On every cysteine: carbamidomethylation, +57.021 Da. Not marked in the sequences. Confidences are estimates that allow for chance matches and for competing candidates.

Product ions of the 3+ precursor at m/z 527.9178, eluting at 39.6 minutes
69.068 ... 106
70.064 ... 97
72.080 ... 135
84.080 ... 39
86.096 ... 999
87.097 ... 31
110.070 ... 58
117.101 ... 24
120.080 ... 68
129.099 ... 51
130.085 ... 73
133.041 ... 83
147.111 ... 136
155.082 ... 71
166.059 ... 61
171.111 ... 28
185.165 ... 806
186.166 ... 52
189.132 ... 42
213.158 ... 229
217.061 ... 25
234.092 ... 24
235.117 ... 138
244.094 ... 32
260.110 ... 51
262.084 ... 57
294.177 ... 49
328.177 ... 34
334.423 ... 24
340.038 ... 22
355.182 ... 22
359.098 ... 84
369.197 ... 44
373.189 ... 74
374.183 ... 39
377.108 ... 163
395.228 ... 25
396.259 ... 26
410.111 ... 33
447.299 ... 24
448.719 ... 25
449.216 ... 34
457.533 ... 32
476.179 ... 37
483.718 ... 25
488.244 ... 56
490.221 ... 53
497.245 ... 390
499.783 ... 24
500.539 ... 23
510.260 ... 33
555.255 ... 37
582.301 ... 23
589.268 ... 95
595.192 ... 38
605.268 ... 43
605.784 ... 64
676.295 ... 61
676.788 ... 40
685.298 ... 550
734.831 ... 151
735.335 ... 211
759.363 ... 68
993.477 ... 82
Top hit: IVCTDPHSYNTFK
P(correct): 99%
Other contenders: none found
Modifications: only the fixed ones
Formula: C70H104N18O22S
Error: +1.4 ppm
Matched intensity: 77%
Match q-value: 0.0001
Protein match: 4Fe-4S dicluster domain-containing protein (hdrD, I3R150)
Taxon: Haloferax mediterranei
Assigned peaks: 86.096 Imm-L/I; 185.165 a2+; 685.298 y11++; 497.245 y8++; 213.158 b2+; 735.335 y12++ isotope; 734.831 y12++; 235.117 PH internal; 147.111 y1+; 72.080 Imm-V; 70.064 Imm-P; 589.268 b5+; 993.477 y8+; 373.189 b3+; 130.085 y1-NH3+; 759.363 y6+; 120.080 Imm-F; 676.295 y11-H2O++; 110.070 Imm-H; 262.084 CT internal; 488.244 y8-H2O++; 490.221 y12+++; 186.166 a2+ isotope; 294.177 y2+; 676.788 y11-NH3++; 84.080 Imm-K-NH3; 476.179 VCTD internal; 448.719 y7++; 395.228 y3+; 234.092 CT-CO internal; 355.182 b3-H2O+

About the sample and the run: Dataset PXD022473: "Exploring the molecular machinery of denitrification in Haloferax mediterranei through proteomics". Organism(s): Haloferax mediterranei ATCC 33500. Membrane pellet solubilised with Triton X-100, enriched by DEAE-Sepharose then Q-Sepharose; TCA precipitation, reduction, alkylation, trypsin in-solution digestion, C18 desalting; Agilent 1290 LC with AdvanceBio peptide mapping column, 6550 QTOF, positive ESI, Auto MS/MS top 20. Conditions of this sample: strain: R-4 (ATCC 33500); material: membrane fraction (detergent micelles); genotype: wild type; treatment: anaerobic with 50 mM nitrate (denitrifying); time: 6 days anaerobic incubation; medium: 20% salt water with 0.5% yeast extract; extract: Triton X-100 solubilised membrane proteins; method: reversed-phase peptide LC, positive ESI QTOF, Auto MS/MS. Proteins were proteolysed with trypsin. The experiment used CID for fragmentation.